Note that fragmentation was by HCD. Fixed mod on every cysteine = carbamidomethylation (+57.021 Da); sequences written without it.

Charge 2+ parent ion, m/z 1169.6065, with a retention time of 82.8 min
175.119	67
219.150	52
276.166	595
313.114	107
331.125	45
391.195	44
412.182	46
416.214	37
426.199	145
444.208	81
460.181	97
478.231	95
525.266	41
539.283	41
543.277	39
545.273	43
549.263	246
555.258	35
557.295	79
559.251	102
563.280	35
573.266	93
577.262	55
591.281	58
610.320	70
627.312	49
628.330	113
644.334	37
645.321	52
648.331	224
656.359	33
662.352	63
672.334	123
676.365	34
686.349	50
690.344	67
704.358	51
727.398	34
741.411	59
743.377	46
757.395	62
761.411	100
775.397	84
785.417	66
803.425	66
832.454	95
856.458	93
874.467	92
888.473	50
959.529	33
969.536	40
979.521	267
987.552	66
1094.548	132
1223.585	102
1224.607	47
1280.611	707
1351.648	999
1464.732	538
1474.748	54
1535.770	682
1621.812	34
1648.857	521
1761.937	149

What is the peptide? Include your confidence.
VFN(+0.98)GGTILAIAGEDFAIVASDTR [very high, 99%]

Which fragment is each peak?
175.12 (y1); 219.15 (a2); 276.17 (y2); 331.13 (int(N(+0.98)GGT)); 391.20 (y3); 478.23 (y4); 549.26 (y5); 559.25 (b6-H2O); 577.26 (b6); 648.33 (y6); 662.35 (a7); 672.33 (b7-H2O); 690.34 (b7); 761.41 (y7); 785.42 (b8-H2O); 803.43 (b8); 832.45 (y8); 856.46 (b9-H2O); 874.47 (b9); 969.54 (b10-H2O); 979.52 (y9); 987.55 (b10); 1094.55 (y10); 1223.59 (y11); 1280.61 (y12); 1351.65 (y13); 1464.73 (y14); 1535.77 (y15); 1648.86 (y16); 1761.94 (y17)

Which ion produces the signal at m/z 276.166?
mz=276.166; ion=y2; description=the last 2 residues (TR), charge 1+

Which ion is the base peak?
At m/z 1351.648: y13, corresponding to the last 13 residues (AGEDFAIVASDTR), charge 1+.

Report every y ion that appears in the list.
y1, y2, y3, y4, y5, y6, y7, y8, y9, y10, y11, y12, y13, y14, y15, y16 and y17.

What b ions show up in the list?
b6, b7, b8, b9 and b10.